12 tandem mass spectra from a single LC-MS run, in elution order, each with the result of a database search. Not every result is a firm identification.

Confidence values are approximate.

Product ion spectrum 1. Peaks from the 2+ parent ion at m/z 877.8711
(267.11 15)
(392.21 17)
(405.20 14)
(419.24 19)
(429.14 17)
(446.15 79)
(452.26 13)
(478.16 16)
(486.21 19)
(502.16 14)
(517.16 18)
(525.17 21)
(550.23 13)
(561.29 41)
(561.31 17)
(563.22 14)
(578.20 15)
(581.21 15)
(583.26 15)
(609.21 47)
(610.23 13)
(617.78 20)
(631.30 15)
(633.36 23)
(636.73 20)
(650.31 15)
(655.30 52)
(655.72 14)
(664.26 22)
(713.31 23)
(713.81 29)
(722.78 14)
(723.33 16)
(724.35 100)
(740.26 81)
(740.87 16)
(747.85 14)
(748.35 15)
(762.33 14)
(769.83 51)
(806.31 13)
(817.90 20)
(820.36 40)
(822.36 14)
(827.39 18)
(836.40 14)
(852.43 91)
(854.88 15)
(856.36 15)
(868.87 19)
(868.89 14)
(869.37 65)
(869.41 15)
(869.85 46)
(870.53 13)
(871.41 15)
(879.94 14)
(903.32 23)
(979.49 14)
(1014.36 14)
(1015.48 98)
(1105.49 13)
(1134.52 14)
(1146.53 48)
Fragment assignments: 405.20 [y3 +EEK] | 561.31 [y4 +R] | 724.35 [y5 +Y] | 852.43 [y6 +Q] | 1015.48 [y7 +Y] | 1146.53 [y8 +M] | 655.30 [y9 2+ +Y] | 769.83 [y11 2+ +ND] | 820.36 [y12 2+ +T] | 446.15 [b4] | 609.21 [b5 +Y] | 740.26 [b6 +M] | 903.32 [b7 +Y] | 1014.36 [b8-NH3] | 868.87 [prec-H2O 2+] | 869.37 [prec-NH3 2+]
Sequences that fit:
1) DTNDYMYQYREEK, 0.99
Mass error: +1.3 ppm
Matched intensity: 50%
Bond coverage: 9 of 12
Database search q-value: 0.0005
Measured neutral mass: 1753.728 Da
Residues whose order the peaks leave open: N3-D4, E11-K13

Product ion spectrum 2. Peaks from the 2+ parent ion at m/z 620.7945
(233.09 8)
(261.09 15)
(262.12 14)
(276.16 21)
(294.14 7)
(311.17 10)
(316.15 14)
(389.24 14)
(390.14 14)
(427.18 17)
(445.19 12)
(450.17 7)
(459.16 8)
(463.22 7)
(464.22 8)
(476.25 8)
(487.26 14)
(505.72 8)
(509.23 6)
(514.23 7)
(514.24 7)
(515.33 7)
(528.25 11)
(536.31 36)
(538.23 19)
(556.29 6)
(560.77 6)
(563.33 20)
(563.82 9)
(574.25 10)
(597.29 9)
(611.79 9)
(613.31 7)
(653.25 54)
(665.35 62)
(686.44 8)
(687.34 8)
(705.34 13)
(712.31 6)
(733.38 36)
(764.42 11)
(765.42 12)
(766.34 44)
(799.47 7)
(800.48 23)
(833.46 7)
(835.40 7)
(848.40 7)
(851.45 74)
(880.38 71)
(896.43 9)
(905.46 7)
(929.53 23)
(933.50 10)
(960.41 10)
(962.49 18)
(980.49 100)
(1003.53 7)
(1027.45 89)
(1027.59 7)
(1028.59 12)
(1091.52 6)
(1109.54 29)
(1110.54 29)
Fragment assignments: 276.16 [y2 +EK] | 389.24 [y3 +I] | 536.31 [y4 +F] | 764.42 [y6 +ID] | 851.45 [y7 +S] | 980.49 [y8 +E] | 1109.54 [y9 +E] | 261.09 [b2 +ME] | 390.14 [b3 +E] | 962.49 [y8-H2O] | 1091.52 [y9-H2O] | 459.16 [b4-H2O] | 233.09 [a2] | 611.79 [prec-H2O 2+] | 316.15 [int(SID)] | 445.19 [int(ESID)] | 463.22 [int(SIDF)] | 1110.54 [y9 iso1]
Sequences that fit:
1) MEESIDFIEK, 0.99
Mass error: +4.1 ppm
Matched intensity: 36%
Bond coverage: 7 of 9
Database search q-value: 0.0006
Measured neutral mass: 1239.574 Da
Residues whose order the peaks leave open: I5-D6, E9-K10
Likely co-fragmented peptide: TLFNIDC[+57.0215]SSGK/2 at m/z 621.30, with 476.25 [b4] | 538.23 [y5] | 653.25 [y6] | 766.34 [y7] | 880.38 [y8] | 1027.45 [y9]

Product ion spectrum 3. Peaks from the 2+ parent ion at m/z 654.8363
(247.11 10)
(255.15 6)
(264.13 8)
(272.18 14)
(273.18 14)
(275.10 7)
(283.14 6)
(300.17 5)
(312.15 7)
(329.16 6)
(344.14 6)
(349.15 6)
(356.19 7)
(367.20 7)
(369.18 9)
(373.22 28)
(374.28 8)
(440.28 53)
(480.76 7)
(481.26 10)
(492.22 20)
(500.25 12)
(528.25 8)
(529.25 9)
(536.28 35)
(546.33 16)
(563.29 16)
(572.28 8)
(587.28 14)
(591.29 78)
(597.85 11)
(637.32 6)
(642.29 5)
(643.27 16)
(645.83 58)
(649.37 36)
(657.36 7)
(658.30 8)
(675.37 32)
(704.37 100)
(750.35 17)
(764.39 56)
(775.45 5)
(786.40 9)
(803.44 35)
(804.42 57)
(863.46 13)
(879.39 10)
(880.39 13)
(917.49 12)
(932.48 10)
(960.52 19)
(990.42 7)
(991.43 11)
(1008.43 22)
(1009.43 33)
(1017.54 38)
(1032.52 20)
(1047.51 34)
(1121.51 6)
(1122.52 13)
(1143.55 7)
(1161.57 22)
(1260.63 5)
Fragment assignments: 373.22 [y3 +PTR] | 536.28 [y4 +Y] | 649.37 [y5 +L] | 764.39 [y6 +D] | 863.46 [y7 +V] | 960.52 [y8 +P] | 480.76 [y8 2+] | 1017.54 [y9 +G] | 349.15 [b3 +QYG] | 356.19 [y3-NH3] | 275.10 [b2-NH3] | 528.25 [b5-NH3] | 642.29 [b6-H2O] | 643.27 [b6-NH3] | 264.13 [a2] | 645.83 [prec-H2O 2+] | 312.15 [int(PVD)] | 369.18 [int(GPVD)]
Sequences that fit:
1) QYGPVDLYPTR, 0.99
Mass error: +5.4 ppm
Matched intensity: 30%
Bond coverage: 7 of 10
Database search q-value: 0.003
Measured neutral mass: 1307.658 Da
Residues whose order the peaks leave open: Q1-Y2, P9-R11
Likely co-fragmented peptide: RGDYVLVEDIEEGDKVK/3 at m/z 655.34, with 329.16 [b3] | 374.28 [y3] | 492.22 [b4] | 546.33 [y5] | 591.29 [b5] | 675.37 [y6] | 704.37 [b6] | 803.44 [b7] | 917.49 [y8] | 932.48 [b8] | 1032.52 [y9] | 1047.51 [b9] | 1161.57 [y10] | 1260.63 [y11]

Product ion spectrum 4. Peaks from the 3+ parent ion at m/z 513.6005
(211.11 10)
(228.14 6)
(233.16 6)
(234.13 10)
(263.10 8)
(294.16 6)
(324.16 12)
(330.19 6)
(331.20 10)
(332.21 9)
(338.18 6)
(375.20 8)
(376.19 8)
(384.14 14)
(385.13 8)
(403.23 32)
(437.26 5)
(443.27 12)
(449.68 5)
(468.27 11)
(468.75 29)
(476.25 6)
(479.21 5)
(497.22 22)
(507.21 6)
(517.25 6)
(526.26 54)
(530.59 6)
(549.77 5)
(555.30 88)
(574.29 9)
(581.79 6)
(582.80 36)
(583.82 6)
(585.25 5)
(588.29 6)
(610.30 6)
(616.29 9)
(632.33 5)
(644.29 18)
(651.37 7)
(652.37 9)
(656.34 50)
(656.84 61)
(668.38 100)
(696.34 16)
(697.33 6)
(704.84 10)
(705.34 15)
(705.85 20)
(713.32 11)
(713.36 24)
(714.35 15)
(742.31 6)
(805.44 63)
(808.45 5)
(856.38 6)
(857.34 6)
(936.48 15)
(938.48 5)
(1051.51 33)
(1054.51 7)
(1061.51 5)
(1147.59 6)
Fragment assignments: 331.20 [y3 +VGR] | 468.27 [y4 +H] | 555.30 [y5 +S] | 668.38 [y6 +L] | 805.44 [y7 +H] | 403.23 [y7 2+] | 936.48 [y8 +M] | 468.75 [y8 2+] | 1051.51 [y9 +D] | 526.26 [y9 2+] | 582.80 [y10 2+ +I] | 656.34 [y11 2+ +F] | 713.36 [y12 2+ +N] | 228.14 [b2 +LN] | 375.20 [b3 +F] | 517.25 [y9-H2O 2+] | 1147.59 [y10-NH3] | 574.29 [y10-NH3 2+] | 704.84 [y12-NH3 2+] | 211.11 [b2-NH3] | 1054.51 [b9-NH3] | 324.16 [int(SHV)] | 338.18 [int(HLS)] | 376.19 [int(FID)] | 384.14 [int(DMH)] | 497.22 [int(IDMH)] | 656.84 [y11 2+ iso1] | 705.34 [y12-NH3 2+ iso1] | 705.85 [y12-NH3 2+ iso2]
Sequences that fit:
1) LNFIDMHLSHVGR, 0.99
Mass error: -1.7 ppm
Matched intensity: 74%
Bond coverage: 10 of 12
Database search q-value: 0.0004
Measured neutral mass: 1537.780 Da
Residues whose order the peaks leave open: V11-R13

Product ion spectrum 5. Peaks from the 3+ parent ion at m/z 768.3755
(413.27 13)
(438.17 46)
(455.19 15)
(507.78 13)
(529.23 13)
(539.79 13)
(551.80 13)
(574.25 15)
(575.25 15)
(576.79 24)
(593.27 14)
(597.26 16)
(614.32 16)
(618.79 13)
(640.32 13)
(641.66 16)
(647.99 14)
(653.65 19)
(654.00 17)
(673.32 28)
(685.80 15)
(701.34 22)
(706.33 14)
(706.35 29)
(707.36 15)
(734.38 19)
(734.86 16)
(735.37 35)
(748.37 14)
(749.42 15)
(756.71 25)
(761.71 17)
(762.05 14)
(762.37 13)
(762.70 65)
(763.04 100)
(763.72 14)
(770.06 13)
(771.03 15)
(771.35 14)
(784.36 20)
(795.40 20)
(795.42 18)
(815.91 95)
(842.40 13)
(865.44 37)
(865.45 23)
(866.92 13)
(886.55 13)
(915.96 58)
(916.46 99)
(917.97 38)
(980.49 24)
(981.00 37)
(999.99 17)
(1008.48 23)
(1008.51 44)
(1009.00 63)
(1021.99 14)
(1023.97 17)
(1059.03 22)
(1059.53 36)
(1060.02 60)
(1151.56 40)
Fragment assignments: 795.40 [y6] | 1151.56 [y9 +PC[+57.0215]V] | 640.32 [y10 2+ +K] | 734.38 [y12 2+ +TS] | 815.91 [y13 2+ +Y] | 865.44 [y14 2+ +V] | 915.96 [y15 2+ +T] | 1008.51 [y17 2+ +GQ] | 1059.03 [y18 2+ +T] | 574.25 [b6] | 673.32 [b7 +V] | 576.79 [b11 2+] | 999.99 [y17-NH3 2+] | 455.19 [b5-H2O] | 762.37 [prec-H2O 3+] | 762.70 [prec-NH3 3+] | 763.04 [prec-NH3 3+ iso1] | 916.46 [y15 2+ iso1] | 1009.00 [y17 2+ iso1] | 1059.53 [y18 2+ iso1] | 1060.02 [y18 2+ iso2]
Sequences that fit:
1) GETGQTVYTSKPC[+57.0215]VLFC[+57.0215]DLK, 0.90
Mass error: +3.2 ppm
Matched intensity: 53%
Bond coverage: 9 of 19
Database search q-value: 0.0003
Measured neutral mass: 2302.105 Da
Residues whose order the peaks leave open: G1-E2, G4-Q5, T9-S10, P12-V14, L15-K20

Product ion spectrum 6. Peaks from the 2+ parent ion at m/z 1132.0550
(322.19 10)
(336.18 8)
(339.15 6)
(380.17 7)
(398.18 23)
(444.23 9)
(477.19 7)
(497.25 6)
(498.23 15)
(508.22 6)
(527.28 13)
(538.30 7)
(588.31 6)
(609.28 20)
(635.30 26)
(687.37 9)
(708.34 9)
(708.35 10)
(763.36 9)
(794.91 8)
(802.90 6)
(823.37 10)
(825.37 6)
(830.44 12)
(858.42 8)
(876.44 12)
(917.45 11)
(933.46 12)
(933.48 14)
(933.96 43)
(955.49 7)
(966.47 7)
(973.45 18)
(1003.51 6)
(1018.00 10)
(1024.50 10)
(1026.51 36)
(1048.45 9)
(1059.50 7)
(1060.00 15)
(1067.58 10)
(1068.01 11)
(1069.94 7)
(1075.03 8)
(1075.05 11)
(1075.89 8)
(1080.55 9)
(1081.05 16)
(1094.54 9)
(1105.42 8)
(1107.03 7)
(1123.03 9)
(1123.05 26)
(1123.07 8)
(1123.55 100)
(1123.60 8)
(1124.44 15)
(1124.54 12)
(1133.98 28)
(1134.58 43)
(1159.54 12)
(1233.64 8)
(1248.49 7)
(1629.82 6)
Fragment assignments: 498.23 [y4] | 635.30 [y5 +H] | 763.36 [y6 +Q] | 876.44 [y7 +L] | 933.48 [y17 2+] | 1026.51 [y18 2+ +W] | 1075.03 [y19 2+ +P] | 398.18 [b3 +NPW] | 609.28 [b5 +PN] | 708.34 [b6 +V] | 823.37 [b7 +D] | 1018.00 [y18-NH3 2+] | 380.17 [b3-H2O] | 1123.05 [prec-H2O 2+] | 1123.55 [prec-NH3 2+]
Sequences that fit:
1) NPWPNVDAHSGVLLQHYGMK, 0.99
Mass error: -2.2 ppm
Matched intensity: 38%
Bond coverage: 10 of 19
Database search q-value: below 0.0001
Measured neutral mass: 2262.095 Da
Residues whose order the peaks leave open: P4-N5, A8-L13, Y17-K20

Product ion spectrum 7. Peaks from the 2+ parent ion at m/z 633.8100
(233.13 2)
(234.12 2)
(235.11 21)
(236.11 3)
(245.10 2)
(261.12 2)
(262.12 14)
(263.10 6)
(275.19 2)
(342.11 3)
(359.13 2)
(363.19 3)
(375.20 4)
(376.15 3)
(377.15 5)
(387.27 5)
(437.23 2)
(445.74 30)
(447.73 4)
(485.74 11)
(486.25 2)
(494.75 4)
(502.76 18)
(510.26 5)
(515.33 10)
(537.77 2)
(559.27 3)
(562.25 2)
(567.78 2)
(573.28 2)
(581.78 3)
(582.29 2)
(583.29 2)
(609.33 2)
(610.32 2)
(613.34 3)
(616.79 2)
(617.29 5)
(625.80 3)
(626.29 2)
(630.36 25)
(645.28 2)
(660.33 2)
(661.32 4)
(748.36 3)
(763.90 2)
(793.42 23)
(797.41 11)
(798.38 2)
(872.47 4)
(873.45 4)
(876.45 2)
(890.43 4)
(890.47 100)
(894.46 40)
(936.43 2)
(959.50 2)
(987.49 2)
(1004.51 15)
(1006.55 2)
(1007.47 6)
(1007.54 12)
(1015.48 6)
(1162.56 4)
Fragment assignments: 387.27 [y3 +LVR] | 515.33 [y4 +Q] | 630.36 [y5 +D] | 793.42 [y6 +Y] | 890.47 [y7 +P] | 445.74 [y7 2+] | 1004.51 [y8 +N] | 502.76 [y8 2+] | 263.10 [b2 +DF] | 377.15 [b3 +N] | 872.47 [y7-H2O] | 873.45 [y7-NH3] | 437.23 [y7-NH3 2+] | 987.49 [y8-NH3] | 567.78 [y9-NH3 2+] | 245.10 [b2-H2O] | 359.13 [b3-H2O] | 235.11 [a2] | 234.12 [int(FN-CO)] | 261.12 [int(PY)] | 262.12 [int(FN)] | 376.15 [int(PYD)] | 617.29 [int(PYDQL)]
Sequences that fit:
1) DFNPYDQLVR, 0.99
Mass error: +1.1 ppm
Matched intensity: 64%
Bond coverage: 6 of 9
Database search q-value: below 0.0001
Measured neutral mass: 1265.605 Da
Residues whose order the peaks leave open: D1-F2, L8-R10

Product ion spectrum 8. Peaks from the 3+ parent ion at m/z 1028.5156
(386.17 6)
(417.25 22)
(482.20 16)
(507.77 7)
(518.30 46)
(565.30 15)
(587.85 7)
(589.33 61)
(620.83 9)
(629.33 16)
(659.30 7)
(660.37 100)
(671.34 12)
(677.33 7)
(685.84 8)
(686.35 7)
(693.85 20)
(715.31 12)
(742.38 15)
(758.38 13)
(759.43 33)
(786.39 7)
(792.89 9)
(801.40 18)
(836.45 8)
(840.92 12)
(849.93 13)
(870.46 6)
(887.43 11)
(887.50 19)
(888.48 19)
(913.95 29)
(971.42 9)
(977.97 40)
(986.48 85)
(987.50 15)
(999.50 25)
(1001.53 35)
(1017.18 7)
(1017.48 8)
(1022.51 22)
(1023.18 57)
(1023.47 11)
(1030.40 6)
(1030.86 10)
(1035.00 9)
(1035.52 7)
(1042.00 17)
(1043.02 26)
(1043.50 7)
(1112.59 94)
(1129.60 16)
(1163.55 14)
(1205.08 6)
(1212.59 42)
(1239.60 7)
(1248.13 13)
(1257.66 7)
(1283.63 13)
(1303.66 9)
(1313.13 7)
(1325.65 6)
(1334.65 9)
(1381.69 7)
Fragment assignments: 417.25 [y3 +LER] | 518.30 [y4 +T] | 589.33 [y5 +A] | 660.37 [y6 +A] | 759.43 [y7 +V] | 887.50 [y8 +Q] | 1001.53 [y9 +N] | 1129.60 [y10 +Q] | 565.30 [y10 2+] | 1257.66 [y11 +Q] | 629.33 [y11 2+] | 693.85 [y12 2+ +E] | 801.40 [y14 2+ +SQ] | 986.48 [y17 2+ +PC[+57.0215]L] | 1043.02 [y18 2+ +L] | 758.38 [b6] | 999.50 [b8 +QI] | 1112.59 [b9 +L] | 913.95 [b15 2+] | 977.97 [b16 2+ +Q] | 1042.00 [b17 2+ +Q] | 1212.59 [b20 2+ +NQV] | 1248.13 [b21 2+ +A] | 1283.63 [b22 2+ +A] | 870.46 [y8-NH3] | 620.83 [y11-NH3 2+] | 792.89 [y14-NH3 2+] | 840.92 [b14-NH3 2+] | 1239.60 [b21-NH3 2+] | 1325.65 [b23-NH3 2+] | 1381.69 [b24-H2O 2+] | 1022.51 [prec-H2O 3+] | 715.31 [int(PC[+57.0215]LSQE)]
Sequences that fit:
1) YLAIC[+57.0215]HQILPC[+57.0215]LSQEQQNQVAATLER, 0.98
Mass error: -2.5 ppm
Matched intensity: 72%
Bond coverage: 14 of 25
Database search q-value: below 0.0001
Measured neutral mass: 3082.525 Da
Residues whose order the peaks leave open: Y1-H6, Q7-I8, P10-L12, S13-Q14, L24-R26

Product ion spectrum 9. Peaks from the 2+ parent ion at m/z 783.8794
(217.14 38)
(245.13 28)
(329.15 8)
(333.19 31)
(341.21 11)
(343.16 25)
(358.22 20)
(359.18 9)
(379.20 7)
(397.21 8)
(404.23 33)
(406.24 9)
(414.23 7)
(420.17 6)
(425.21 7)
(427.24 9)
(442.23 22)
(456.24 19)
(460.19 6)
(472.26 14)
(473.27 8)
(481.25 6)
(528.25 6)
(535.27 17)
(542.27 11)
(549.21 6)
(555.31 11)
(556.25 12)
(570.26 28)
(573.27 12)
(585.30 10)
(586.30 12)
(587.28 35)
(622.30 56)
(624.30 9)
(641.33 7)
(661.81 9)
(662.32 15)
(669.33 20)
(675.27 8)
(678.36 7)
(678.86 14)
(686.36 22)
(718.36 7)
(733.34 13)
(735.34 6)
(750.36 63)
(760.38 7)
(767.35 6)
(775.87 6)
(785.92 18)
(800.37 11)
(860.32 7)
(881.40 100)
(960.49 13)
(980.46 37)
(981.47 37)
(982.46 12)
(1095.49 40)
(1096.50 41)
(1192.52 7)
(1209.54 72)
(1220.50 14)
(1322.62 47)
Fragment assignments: 333.19 [y2 +WK] | 404.23 [y3 +A] | 535.27 [y4 +M] | 622.30 [y5 +S] | 750.36 [y6 +Q] | 881.40 [y7 +M] | 980.46 [y8 +V] | 1095.49 [y9 +D] | 1209.54 [y10 +N] | 1322.62 [y11 +L] | 661.81 [y11 2+] | 718.36 [y12 2+ +L] | 245.13 [b2 +ML] | 358.22 [b3 +L] | 472.26 [b4 +N] | 587.28 [b5 +D] | 686.36 [b6 +V] | 733.34 [y6-NH3] | 1192.52 [y10-NH3] | 570.26 [b5-NH3] | 669.33 [b6-NH3] | 800.37 [b7-NH3] | 217.14 [a2] | 329.15 [int(NDV)] | 343.16 [int(LND)] | 442.23 [int(LNDV)] | 456.24 [int(LLND)] | 460.19 [int(NDVM)] | 662.32 [y11 2+ iso1] | 981.47 [y8 iso1] | 1096.50 [y9 iso1]
Sequences that fit:
1) MLLNDVMQSMAWK, 0.99
Mass error: +2.4 ppm
Matched intensity: 75%
Bond coverage: 11 of 12
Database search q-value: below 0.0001
Measured neutral mass: 1565.744 Da
Residues whose order the peaks leave open: W12-K13

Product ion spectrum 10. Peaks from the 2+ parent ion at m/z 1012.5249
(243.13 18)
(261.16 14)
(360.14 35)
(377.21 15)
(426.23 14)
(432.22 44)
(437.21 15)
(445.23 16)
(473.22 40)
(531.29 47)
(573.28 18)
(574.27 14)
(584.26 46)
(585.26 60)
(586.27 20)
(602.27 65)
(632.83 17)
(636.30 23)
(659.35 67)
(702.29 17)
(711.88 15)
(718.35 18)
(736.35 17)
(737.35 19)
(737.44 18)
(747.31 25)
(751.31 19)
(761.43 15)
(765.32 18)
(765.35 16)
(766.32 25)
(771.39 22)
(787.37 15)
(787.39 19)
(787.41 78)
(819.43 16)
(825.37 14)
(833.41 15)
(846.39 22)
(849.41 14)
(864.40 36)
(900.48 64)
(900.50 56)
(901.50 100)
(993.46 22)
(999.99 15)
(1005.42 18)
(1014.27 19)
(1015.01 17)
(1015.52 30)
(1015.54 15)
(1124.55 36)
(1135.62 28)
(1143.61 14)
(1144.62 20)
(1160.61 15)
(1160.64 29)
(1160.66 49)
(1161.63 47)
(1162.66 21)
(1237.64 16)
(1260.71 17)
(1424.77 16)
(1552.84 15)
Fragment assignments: 432.22 [y3 +QER] | 531.29 [y4 +V] | 659.35 [y5 +Q] | 787.41 [y6 +Q] | 900.48 [y7 +L] | 1160.64 [y9 +FL] | 711.88 [y11 2+ +YV] | 360.14 [b3 +EET] | 473.22 [b4 +L] | 602.27 [b5 +E] | 765.32 [b6 +Y] | 864.40 [b7 +V] | 1124.55 [b9 +FL] | 1237.64 [b10 +L] | 1143.61 [y9-NH3] | 584.26 [b5-H2O] | 747.31 [b6-H2O] | 846.39 [b7-H2O] | 993.46 [b8-H2O] | 574.27 [a5] | 243.13 [int(LE)] | 261.16 [int(FL)] | 1144.62 [y9-NH3 iso1]
Sequences that fit:
1) EETLEYVFLLQQVQER, 0.99
Mass error: +4.5 ppm
Matched intensity: 45%
Bond coverage: 10 of 15
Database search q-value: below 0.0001
Measured neutral mass: 2023.035 Da
Residues whose order the peaks leave open: E1-T3, F8-L9, Q14-R16

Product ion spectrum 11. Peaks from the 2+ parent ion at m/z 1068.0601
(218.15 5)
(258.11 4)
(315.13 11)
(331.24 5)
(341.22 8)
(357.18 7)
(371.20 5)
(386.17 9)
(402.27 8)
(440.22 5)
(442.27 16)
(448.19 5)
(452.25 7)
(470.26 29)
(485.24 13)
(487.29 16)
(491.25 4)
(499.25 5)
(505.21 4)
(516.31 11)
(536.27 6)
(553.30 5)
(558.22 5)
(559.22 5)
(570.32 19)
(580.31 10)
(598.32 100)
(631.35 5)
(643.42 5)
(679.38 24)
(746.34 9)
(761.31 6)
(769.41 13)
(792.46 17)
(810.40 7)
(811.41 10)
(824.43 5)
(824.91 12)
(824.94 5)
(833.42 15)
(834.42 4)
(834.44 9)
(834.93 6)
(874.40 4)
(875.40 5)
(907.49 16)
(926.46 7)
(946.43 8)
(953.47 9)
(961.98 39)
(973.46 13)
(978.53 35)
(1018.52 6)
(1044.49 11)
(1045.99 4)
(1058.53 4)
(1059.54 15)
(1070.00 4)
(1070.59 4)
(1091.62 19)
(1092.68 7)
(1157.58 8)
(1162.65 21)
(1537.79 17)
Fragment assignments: 218.15 [y2 +AK] | 331.24 [y3 +I] | 402.27 [y4 +A] | 516.31 [y5 +N] | 679.38 [y6 +Y] | 792.46 [y7 +L] | 907.49 [y8 +D] | 824.43 [b8] | 1058.53 [b10 +YA] | 1059.54 [prec-NH3 2+]
Sequences that fit:
1) ILAGEQPDYALGDLYNAIAK, 0.90
Mass error: +5.2 ppm
Matched intensity: 15%
Bond coverage: 9 of 19
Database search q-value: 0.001
Measured neutral mass: 2134.106 Da
Residues whose order the peaks leave open: I1-D8, Y9-A10, L11-G12, A19-K20

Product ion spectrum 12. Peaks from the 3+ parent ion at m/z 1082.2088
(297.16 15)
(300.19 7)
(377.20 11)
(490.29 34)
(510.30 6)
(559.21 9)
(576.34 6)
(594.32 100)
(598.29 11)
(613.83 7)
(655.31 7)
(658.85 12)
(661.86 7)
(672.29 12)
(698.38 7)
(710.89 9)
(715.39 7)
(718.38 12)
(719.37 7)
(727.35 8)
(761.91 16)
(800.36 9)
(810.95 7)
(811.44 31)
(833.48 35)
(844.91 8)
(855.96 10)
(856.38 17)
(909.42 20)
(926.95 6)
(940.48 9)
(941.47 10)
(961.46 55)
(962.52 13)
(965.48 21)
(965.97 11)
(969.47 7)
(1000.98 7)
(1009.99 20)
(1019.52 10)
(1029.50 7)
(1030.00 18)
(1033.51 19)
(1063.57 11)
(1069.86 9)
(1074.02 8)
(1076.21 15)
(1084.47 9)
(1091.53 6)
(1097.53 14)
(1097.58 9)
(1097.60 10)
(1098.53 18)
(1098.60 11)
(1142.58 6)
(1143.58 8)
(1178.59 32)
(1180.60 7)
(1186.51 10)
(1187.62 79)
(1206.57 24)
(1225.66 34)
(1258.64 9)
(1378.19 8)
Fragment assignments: 377.20 [y3 +TEK] | 490.29 [y4 +L] | 833.48 [y7 +PFV] | 962.52 [y8 +E] | 1063.57 [y9 +T] | 1178.59 [y10 +D] | 961.46 [y17 2+] | 1009.99 [y18 2+ +P] | 1074.02 [y19 2+ +Q] | 300.19 [b3 +TVV] | 576.34 [b5 +IY] | 1097.60 [b10] | 1225.66 [b11 +Q] | 661.86 [b12 2+ +P] | 810.95 [b15 2+ +AQV] | 940.48 [b18 2+ +SDG] | 1033.51 [b19 2+ +W] | 1000.98 [y18-H2O 2+] | 1076.21 [prec-NH3 3+] | 297.16 [int(QPA)] | 598.29 [int(PAQVSD)] | 811.44 [b15 2+ iso1] | 1098.60 [b10 iso1]
Sequences that fit:
1) TVVIYGHLDVQPAQVSDGWDTEPFVLTEK at M+1, 0.75
2) another sequence or form, 0.25
Measured neutral mass: 3243.605 Da (M+1 peak)

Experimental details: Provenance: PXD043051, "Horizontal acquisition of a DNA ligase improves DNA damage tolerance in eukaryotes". The sample was obtained from Adineta vaga. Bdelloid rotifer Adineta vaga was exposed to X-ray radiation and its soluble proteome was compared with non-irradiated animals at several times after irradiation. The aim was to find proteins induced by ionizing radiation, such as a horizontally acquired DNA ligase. Sample details: material: whole animal soluble protein extract. Protease used: trypsin. Instrument of acquisition: timsTOF Pro.